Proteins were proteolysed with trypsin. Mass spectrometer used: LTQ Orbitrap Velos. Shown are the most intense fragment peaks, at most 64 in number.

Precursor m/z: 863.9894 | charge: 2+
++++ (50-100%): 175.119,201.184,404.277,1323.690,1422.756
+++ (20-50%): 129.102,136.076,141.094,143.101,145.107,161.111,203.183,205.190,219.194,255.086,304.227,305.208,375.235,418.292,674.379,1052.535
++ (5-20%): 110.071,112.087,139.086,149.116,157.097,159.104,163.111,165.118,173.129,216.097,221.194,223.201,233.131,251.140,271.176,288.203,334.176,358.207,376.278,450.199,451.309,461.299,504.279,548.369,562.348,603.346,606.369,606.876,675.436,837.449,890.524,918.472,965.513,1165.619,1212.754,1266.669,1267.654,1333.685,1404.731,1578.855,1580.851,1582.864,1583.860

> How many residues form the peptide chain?
The peptide is 13 residues long.

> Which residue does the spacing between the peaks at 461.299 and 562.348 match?
The interval measures 101.049 and matches threonine (T), residue mass 101.048.

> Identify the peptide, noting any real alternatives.
[+304.2054]-VGTLSQYAVESLR
Conf.: near certain, 99%
Runners-up: none found

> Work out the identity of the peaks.
y1 175.119
y2 288.203
y3 375.235
y4 504.279
y5 603.346
y6 674.379
y7 837.449
y8 965.513
y9 1052.535
y10 1165.619
y11 1266.669
y12 1323.690
b1 404.277
b2 461.299
b3 562.348
b4 675.436
b6 890.524
y2-NH3 271.176
y3-NH3 358.207
b11-NH3 1422.756
SQ internal 216.097
YAV internal 334.176
SQYA internal 450.199
Imm-R-NH3 112.087
Imm-Y 136.076

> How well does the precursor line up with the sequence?
The computed m/z is 863.9857; the error is therefore +4.3 ppm.

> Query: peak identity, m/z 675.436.
m/z 675.436 is b4: the first 4 residues (VGTL), charge 1+.

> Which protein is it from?
RNA 3'-terminal phosphate cyclase-like protein (PTTT1_LOCUS22512, A0A8J9S6R9), residues 355 to 367.